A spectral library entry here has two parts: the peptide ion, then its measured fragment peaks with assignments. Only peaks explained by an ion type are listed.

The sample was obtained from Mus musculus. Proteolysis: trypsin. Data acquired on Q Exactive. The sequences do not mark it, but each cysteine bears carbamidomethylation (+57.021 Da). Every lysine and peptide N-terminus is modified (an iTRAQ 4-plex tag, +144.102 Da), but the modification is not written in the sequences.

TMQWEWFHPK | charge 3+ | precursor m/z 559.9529
101.071,5 Imm-Q
102.055,6 Imm-E
104.053,4 Imm-M
110.071,39 Imm-H
120.081,26 Imm-F
145.109,14 intact tag
159.092,38 Imm-W
218.161,4 a1
246.156,6 b1
260.106,4 int. MQ
263.167,9 y3++
291.215,43 y1
370.257,3 y2-H2O
377.197,4 b2
388.267,100 y2
477.261,5 a3
505.255,23 b3
507.315,5 y3-H2O
525.325,8 y3
663.337,6 a4
672.394,3 y4
691.334,13 b4
792.385,4 a5
820.378,38 b5
858.475,5 y5
1006.456,8 b6
Chance of being right: 0.99

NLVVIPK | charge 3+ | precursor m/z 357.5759
145.108,30 intact tag
194.637,17 y2++
231.157,5 a1
259.152,56 b1
274.189,2 y1-NH3
291.215,87 y1
344.241,17 a2
370.258,4 y2-H2O
372.236,100 b2
388.267,94 y2
443.310,23 a3
471.305,74 b3
501.353,1 y3
542.379,3 a4
570.373,9 b4
Chance of being right: 0.95

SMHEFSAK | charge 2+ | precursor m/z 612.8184
110.071,37 Imm-H
145.109,32 intact tag
204.146,18 a1
232.141,50 b1
239.114,7 int. HE-CO
241.112,6 int. MH-CO
249.098,8 int. HE-H2O
267.109,22 int. HE
269.107,13 int. MH
291.215,69 y1
335.187,12 a2
345.171,4 b2-H2O
362.252,48 y2
363.182,30 b2
396.166,9 int. HEF-H2O
398.149,10 int. MHE
414.177,5 int. HEF
431.273,7 y3-H2O
431.730,12 y6++
449.284,72 y3
472.246,44 a3
500.241,30 b3
578.342,9 y4-H2O
596.353,100 y4
601.289,11 a4
603.813,7 precursor-H2O++
629.284,36 b4
707.385,22 y5-H2O
725.395,67 y5
748.359,4 a5
776.352,10 b5
844.447,3 y6-H2O
845.373,8 b6-H2O
862.455,39 y6
916.409,3 b7-H2O
993.495,15 y7
Chance of being right: 0.99

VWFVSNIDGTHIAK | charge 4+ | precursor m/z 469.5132
110.071,27 Imm-H
120.081,15 Imm-F
145.108,20 intact tag
202.082,21 int. SN
216.182,7 a1
223.155,11 int. HI-CO
239.113,4 int. TH
244.177,20 b1
251.150,7 int. HI
278.124,4 int. GTH-H2O
291.215,54 y1
296.136,8 int. GTH
306.701,28 y4++
357.224,4 y5++
362.252,100 y2
385.736,19 y6++
409.220,4 int. GTHI
411.162,12 int. DGTH
443.249,23 y7++
475.336,59 y3
499.790,9 y8++
549.328,27 a3
577.324,66 b3
591.816,5 y10-NH3++
600.327,5 y10++
612.395,17 y4
676.395,8 b4
745.418,8 b5-H2O
770.466,10 y6
885.492,9 y7
Chance of being right: 0.99